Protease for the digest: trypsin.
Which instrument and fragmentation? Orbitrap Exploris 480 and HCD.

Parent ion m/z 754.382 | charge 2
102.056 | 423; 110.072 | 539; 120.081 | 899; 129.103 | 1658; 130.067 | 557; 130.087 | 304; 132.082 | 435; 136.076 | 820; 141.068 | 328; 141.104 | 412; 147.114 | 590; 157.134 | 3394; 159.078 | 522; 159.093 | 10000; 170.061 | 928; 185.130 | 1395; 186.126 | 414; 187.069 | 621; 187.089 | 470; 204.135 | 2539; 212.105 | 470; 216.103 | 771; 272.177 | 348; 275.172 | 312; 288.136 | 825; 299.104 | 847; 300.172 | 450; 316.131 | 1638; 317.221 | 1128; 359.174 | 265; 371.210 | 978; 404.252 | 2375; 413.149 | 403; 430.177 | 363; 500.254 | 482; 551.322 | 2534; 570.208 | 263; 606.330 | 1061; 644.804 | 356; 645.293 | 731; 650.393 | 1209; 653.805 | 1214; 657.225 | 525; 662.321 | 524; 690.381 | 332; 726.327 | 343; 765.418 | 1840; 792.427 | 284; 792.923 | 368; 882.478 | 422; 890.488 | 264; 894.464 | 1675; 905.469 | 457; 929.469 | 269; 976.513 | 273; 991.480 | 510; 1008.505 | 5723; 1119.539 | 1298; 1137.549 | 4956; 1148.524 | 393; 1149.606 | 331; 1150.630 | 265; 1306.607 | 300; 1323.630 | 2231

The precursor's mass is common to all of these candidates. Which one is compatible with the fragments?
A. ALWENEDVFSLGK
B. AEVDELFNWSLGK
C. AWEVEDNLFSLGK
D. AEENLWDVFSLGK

ALWENEDVFSLGK, listed as A. The matched b and y ions number 15 for A, 4 for B, 5 for C and 7 for D.

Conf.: high, 99%
Ion assignments: Imm-E = 102.056 | Imm-F = 120.081 | y1-H2O = 129.103 | y1-NH3 = 130.087 | y1 = 147.114 | a2 = 157.134 | Imm-W = 159.093 | b2 = 185.130 | y2-H2O = 186.126 | y2 = 204.135 | LW-CO internal = 272.177 | WE-CO internal = 288.136 | LW internal = 300.172 | WE internal = 316.131 | y3 = 317.221 | b3 = 371.210 | y4 = 404.252 | WEN internal = 430.177 | b4 = 500.254 | y5 = 551.322 | y6 = 650.393 | y11-NH3++ = 653.805 | y11++ = 662.321 | y7 = 765.418 | y8 = 894.464 | y9-NH3 = 991.480 | y9 = 1008.505 | y10-H2O = 1119.539 | y10 = 1137.549 | y11-NH3 = 1306.607 | y11 = 1323.630